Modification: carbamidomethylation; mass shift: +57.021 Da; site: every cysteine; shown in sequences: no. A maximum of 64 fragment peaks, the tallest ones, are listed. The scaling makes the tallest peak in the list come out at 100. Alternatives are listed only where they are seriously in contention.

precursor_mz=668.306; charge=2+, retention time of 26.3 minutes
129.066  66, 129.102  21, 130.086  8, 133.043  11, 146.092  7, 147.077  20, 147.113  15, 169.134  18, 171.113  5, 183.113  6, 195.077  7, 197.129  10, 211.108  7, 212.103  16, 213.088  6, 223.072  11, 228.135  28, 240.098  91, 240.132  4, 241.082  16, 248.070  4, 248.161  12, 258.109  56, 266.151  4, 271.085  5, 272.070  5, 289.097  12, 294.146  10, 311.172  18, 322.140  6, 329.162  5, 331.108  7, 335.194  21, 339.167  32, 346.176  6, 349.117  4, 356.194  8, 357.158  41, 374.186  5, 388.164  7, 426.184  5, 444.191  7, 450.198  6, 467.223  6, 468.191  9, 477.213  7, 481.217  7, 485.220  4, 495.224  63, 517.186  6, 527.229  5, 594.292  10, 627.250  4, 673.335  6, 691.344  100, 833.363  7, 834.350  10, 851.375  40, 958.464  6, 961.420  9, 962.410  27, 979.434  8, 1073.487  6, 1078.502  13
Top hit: EQVQCPVCSTK (0.99)
Modified residues: only the fixed ones
Formula: C53H90N16O20S2
Theoretical neutral mass: 1334.5959 Da
Bond coverage: 9 of 10
Protein's organism: Treponema denticola
Neutral mass: 1334.597 Da
Order taken from the database: E1-Q2
Fragment matches:
129.066  66 ?, 129.102  21 y1-H2O, 130.086  8 y1-NH3, 133.043  11 imm(C(cam)), 146.092  7 ?, 147.077  20 ?, 147.113  15 y1, 169.134  18 internal PV-CO, 171.113  5 ?, 183.113  6 ?, 195.077  7 ?, 197.129  10 internal PV, 211.108  7 ?, 212.103  16 ?, 213.088  6 ?, 223.072  11 ?, 228.135  28 internal QV, 240.098  91 b2-H2O, 240.132  4 ?, 241.082  16 b2-NH3, 248.070  4 internal CS, 248.161  12 y2, 258.109  56 b2, 266.151  4 ?, 271.085  5 ?, 272.070  5 ?, 289.097  12 internal QC, 294.146  10 ?, 311.172  18 ?, 322.140  6 ?, 329.162  5 ?, 331.108  7 internal CST-H2O, 335.194  21 y3, 339.167  32 b3-H2O, 346.176  6 y6++, 349.117  4 internal CST, 356.194  8 internal QVQ, 357.158  41 internal CPV, 374.186  5 ?, 388.164  7 internal VQC, 426.184  5 ?, 444.191  7 internal PVCS, 450.198  6 ?, 467.223  6 b4-H2O, 468.191  9 ?, 477.213  7 y4-H2O, 481.217  7 y8-H2O++, 485.220  4 internal VQCP, 495.224  63 y4, 517.186  6 internal CPVC, 527.229  5 ?, 594.292  10 y5, 627.250  4 b5-H2O, 673.335  6 y6-H2O, 691.344  100 y6, 833.363  7 y7-H2O, 834.350  10 y7-NH3, 851.375  40 y7, 958.464  6 ?, 961.420  9 y8-H2O, 962.410  27 y8-NH3, 979.434  8 y8, 1073.487  6 ?, 1078.502  13 y9

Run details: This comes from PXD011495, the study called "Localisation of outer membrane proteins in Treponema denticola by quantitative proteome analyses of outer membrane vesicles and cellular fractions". The analysed material came from Treponema denticola ATCC 35405. Sample conditions: strain: ATCC 35405. Protease for the digest: trypsin. Acquisition details: instrument Q Exactive, fragmentation HCD.